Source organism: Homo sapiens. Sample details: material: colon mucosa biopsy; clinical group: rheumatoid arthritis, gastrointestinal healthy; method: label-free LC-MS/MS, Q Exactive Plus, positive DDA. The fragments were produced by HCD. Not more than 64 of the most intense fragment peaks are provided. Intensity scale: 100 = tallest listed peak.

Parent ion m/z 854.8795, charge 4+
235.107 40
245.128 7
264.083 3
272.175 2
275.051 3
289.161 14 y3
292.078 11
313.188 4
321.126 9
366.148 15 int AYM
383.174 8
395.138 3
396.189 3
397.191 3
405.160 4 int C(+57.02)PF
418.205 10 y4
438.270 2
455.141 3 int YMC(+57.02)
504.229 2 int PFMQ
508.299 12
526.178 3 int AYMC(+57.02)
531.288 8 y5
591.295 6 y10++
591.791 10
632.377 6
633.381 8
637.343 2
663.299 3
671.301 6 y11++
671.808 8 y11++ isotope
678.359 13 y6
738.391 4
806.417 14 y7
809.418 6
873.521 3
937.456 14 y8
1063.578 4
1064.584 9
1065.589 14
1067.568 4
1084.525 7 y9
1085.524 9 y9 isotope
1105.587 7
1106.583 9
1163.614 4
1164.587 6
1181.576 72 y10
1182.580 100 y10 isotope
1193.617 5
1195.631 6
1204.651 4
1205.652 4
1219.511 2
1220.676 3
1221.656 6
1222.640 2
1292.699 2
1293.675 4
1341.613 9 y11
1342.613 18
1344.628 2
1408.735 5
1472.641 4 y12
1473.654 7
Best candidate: (+43.01)-DHGESGPLRC(+57.02)NRC(+57.02)KAYMC(+57.02)PFMQFIEGGR
Probability correct: 0.90
Chemical formula: C142H218N46O43S5; Monoisotopic mass: 3415.4889 Da; Error: -0.0 ppm; Cleavages seen: 10 of 27; Observed mass: 3415.489 Da